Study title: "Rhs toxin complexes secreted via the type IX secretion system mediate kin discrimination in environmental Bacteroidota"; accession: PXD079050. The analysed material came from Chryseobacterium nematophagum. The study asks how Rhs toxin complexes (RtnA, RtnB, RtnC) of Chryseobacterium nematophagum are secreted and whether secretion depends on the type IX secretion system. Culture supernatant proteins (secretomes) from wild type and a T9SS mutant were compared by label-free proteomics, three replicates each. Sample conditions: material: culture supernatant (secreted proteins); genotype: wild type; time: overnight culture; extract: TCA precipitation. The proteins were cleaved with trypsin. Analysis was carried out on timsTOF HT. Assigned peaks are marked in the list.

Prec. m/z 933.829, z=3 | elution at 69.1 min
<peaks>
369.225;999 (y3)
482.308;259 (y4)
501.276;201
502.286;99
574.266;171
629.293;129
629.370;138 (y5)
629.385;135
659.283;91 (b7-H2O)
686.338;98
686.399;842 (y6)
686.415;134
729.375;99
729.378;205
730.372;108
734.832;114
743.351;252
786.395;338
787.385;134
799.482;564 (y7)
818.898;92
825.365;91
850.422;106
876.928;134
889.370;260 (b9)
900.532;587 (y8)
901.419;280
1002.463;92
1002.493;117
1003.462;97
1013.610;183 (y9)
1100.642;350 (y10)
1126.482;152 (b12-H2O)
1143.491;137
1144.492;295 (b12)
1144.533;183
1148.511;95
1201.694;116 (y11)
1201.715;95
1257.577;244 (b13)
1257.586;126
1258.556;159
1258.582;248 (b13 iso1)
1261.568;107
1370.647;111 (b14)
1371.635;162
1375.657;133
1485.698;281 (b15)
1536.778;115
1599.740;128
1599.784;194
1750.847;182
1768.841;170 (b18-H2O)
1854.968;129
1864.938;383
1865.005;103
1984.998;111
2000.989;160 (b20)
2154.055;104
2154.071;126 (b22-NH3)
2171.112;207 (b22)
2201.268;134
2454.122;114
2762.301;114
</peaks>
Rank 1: IGM[Oxidation]GTNSPDPSALLDLTSLTLGFLPPR
Confidence in the match: 50%
Other contenders: IGM[Oxidation]GTNSPDPSAILDLTSLTLGFLPPR (prob. 50%)